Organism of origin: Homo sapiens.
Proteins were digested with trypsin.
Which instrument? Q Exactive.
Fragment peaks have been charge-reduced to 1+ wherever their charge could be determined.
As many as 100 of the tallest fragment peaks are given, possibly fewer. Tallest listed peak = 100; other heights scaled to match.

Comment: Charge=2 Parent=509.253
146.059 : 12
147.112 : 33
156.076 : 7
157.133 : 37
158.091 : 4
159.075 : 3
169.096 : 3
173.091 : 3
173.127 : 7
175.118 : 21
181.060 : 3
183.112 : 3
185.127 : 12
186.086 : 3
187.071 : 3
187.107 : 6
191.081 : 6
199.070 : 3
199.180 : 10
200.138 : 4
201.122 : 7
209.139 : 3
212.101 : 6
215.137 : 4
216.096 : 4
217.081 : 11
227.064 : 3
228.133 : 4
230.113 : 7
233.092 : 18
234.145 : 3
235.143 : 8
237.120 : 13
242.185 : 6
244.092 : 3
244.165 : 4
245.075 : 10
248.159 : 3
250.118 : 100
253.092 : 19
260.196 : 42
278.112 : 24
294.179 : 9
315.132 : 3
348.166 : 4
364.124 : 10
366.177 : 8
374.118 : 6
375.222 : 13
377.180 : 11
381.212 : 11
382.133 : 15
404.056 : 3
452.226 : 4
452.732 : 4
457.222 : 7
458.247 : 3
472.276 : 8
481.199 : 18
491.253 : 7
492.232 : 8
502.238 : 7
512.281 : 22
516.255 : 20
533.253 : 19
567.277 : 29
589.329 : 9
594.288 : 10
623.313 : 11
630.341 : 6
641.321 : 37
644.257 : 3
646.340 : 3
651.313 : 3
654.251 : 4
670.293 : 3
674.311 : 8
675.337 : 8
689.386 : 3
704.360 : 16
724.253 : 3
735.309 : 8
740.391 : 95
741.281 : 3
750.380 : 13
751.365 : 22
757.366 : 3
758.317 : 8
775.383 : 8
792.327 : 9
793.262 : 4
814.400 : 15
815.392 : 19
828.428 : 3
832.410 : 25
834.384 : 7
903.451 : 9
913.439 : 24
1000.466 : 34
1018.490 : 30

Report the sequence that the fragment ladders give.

Charge 2+ and m/z 509.253 put the neutral mass of the precursor at 1016.491 Da.

Starting from water plus a proton (19.018), the y series reads from the C-terminus:
y1 147.112: +128.094 = K
y2 260.196: +113.084 = L/I
y3 375.222: +115.026 = D
y4 512.281: +137.059 = H
y5 641.321: +129.040 = E
y6 740.391: +99.070 = V
y7 903.451: +163.060 = Y
From the end of the y ladder to the whole peptide (MH+): 114.05 = N

b series | from N-terminus | start H+ (1.007):
b2 278.112: +277.105 = a gap (could be N + Y, in either order)
b3 377.180: +99.068 = V

NYVEHDLK, calculated mass 1016.493 Da, is the peptide that was matched. Telling L from I takes more than these masses.

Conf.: confident, 99%
Ion assignments: y1 at 147.11, y2-H2O at 242.19, a2 at 250.12, y2 at 260.20, b2 at 278.11, int(VEH-H2O) at 348.17, int(EHD-H2O) at 364.12, int(VEH) at 366.18, y3 at 375.22, b3 at 377.18, int(EHD) at 382.13, y7^2 at 452.23, int(VEHD) at 481.20, y4 at 512.28, y5-H2O at 623.31, y5 at 641.32, y6 at 740.39, b6-NH3 at 741.28, y7 at 903.45